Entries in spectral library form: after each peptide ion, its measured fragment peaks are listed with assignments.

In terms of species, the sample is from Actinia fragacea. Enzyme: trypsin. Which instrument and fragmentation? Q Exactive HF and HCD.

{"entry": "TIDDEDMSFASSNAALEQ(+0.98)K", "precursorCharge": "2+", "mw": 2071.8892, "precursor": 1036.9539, "mz": [101.072, 169.097, 187.144, 201.124, 215.139, 229.118, 231.061, 245.078, 276.156, 287.135, 301.151, 311.172, 329.182, 330.166, 336.138, 344.181, 355.197, 360.104, 387.187, 400.220, 405.200, 414.235, 419.174, 421.227, 434.204, 445.192, 449.222, 473.219, 475.132, 491.224, 492.228, 497.234, 500.283, 518.283, 532.260, 546.271, 547.270, 551.272, 559.286, 560.291, 587.227, 588.229, 589.325, 604.255, 605.253, 606.244, 622.266, 623.269, 624.319, 625.322, 627.283, 635.304, 659.354, 660.356, 689.262, 690.326, 691.331, 700.311, 701.317, 707.354, 708.358, 716.357, 717.352, 718.341, 719.328, 735.349, 736.352, 772.363, 845.401, 846.403, 861.430, 868.429, 904.439, 948.463, 959.490, 960.491, 1019.500, 1065.468, 1072.529, 1073.531, 1074.533, 1166.566, 1185.610, 1186.613, 1187.616, 1253.601, 1299.696, 1300.698, 1384.638, 1427.757, 1428.756, 1429.758, 1499.667, 1556.791, 1557.809, 1558.797, 1671.839, 1672.844, 1742.876, 1743.901], "intensity": [51, 19, 76, 9, 33, 22, 10, 11, 17, 32, 100, 16, 13, 11, 23, 12, 10, 15, 17, 16, 16, 32, 9, 15, 11, 10, 16, 12, 24, 10, 10, 10, 13, 23, 9, 15, 20, 10, 17, 18, 22, 27, 17, 29, 44, 29, 52, 97, 12, 17, 9, 9, 11, 34, 14, 14, 32, 10, 17, 19, 38, 23, 35, 53, 33, 35, 91, 9, 20, 31, 17, 9, 9, 44, 13, 19, 44, 11, 21, 46, 58, 38, 17, 53, 75, 44, 21, 35, 15, 13, 25, 28, 15, 9, 15, 20, 16, 30, 11, 14], "ann": ["", "", "a2", "", "b2", "", "", "", "y2", "", "", "", "", "b3", "", "", "", "", "y3-H2O", "", "y3", "", "", "", "", "b4", "", "", "", "", "", "", "", "y4", "", "", "", "", "", "", "", "", "y5", "", "", "", "", "", "", "", "", "", "", "y6", "b6", "", "", "", "", "", "", "", "", "", "", "", "", "", "", "", "y8", "", "", "y9", "", "", "y10", "", "", "", "", "y11", "", "", "", "y12", "", "", "y13", "", "", "", "y14", "", "", "", "", "", "", ""]}
Conf.: confident

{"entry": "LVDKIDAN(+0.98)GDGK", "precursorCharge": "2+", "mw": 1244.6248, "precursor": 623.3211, "mz": [101.072, 102.056, 110.072, 112.051, 112.055, 120.081, 129.103, 130.087, 133.044, 136.062, 136.076, 141.103, 147.113, 167.093, 169.098, 175.120, 183.150, 185.165, 186.124, 187.108, 201.088, 201.124, 204.135, 210.150, 211.145, 213.160, 216.099, 220.120, 221.104, 226.084, 226.119, 228.136, 244.130, 248.115, 249.099, 252.111, 266.125, 275.171, 288.039, 291.167, 292.134, 296.173, 297.157, 303.798, 306.049, 310.178, 310.212, 314.183, 332.140, 339.205, 361.199, 362.183, 362.205, 368.231, 369.190, 376.183, 378.200, 379.211, 386.016, 393.287, 396.225, 409.209, 411.166, 413.253, 420.082, 423.189, 438.311, 445.226, 491.209, 493.228, 500.049, 511.192, 517.244, 524.060, 525.268, 562.250, 566.782, 567.285, 569.366, 578.366, 579.337, 582.829, 601.352, 605.379, 606.363, 614.309, 640.297, 677.274, 703.354, 704.340, 754.341, 790.357, 867.421, 901.511, 918.458, 919.453, 980.504, 1008.501, 1033.481, 1132.556], "intensity": [16, 5, 21, 67, 5, 5, 100, 19, 8, 24, 19, 7, 35, 14, 5, 17, 8, 36, 17, 5, 5, 8, 57, 18, 16, 13, 5, 11, 16, 8, 15, 5, 24, 22, 66, 5, 14, 15, 8, 6, 8, 6, 8, 5, 18, 6, 16, 5, 8, 6, 6, 24, 17, 12, 6, 13, 10, 8, 21, 8, 8, 6, 7, 7, 7, 6, 9, 7, 5, 7, 9, 6, 14, 9, 14, 14, 5, 9, 6, 14, 5, 6, 8, 21, 24, 33, 7, 24, 7, 8, 18, 22, 33, 6, 5, 6, 31, 5, 27, 5], "ann": ["", "", "", "", "", "", "y1-H2O", "y1-NH3", "", "", "", "", "y1", "", "", "", "", "a2", "y2-H2O", "y2-NH3", "", "", "y2", "", "", "b2", "", "", "", "", "", "", "", "", "", "", "", "", "", "", "", "", "", "", "", "b3-H2O", "", "", "", "", "", "", "", "", "", "y4", "", "", "", "", "", "", "", "", "", "", "", "", "y5", "", "", "", "y10²⁺", "", "", "y6", "y11²⁺", "", "b5", "", "", "", "", "", "", "precursor-H2O²⁺", "", "y7", "", "", "", "y8", "", "", "y9", "", "", "", "y10", "y11"]}
Conf.: confident